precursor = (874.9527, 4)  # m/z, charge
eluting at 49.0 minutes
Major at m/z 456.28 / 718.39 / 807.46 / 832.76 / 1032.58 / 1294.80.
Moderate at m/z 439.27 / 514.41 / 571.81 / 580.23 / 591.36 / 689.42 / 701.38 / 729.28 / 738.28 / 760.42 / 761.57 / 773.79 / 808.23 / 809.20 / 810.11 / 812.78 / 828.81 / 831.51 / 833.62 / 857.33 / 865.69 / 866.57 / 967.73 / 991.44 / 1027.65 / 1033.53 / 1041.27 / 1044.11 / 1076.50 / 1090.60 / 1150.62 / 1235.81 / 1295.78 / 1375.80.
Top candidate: VATPGTAASM[+15.9949]GSSAIVVGRPITQADDPVAAYHTIR, probability 60% or another sequence or form, probability 40%
Precursor neutral mass: 3495.782 Da
Peak annotations:
* 689.42 = y5
* 760.42 = y6
* 831.51 = y7
* 1027.65 = y9
* 514.41 = y9^2
* 571.81 = y10^2
* 1235.81 = b26^2
* 580.23 = b7-18
* 738.28 = b9-18
* 865.69 = b19^2 or y25^3

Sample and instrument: Sample source (organism): Cutibacterium granulosum DSM 20700. Proteins were subjected to digestion with trypsin. The fragmentation method was CID, and the measurements were made on Orbitrap Fusion Lumos. Fragment m/z values are accurate only to about 0.5.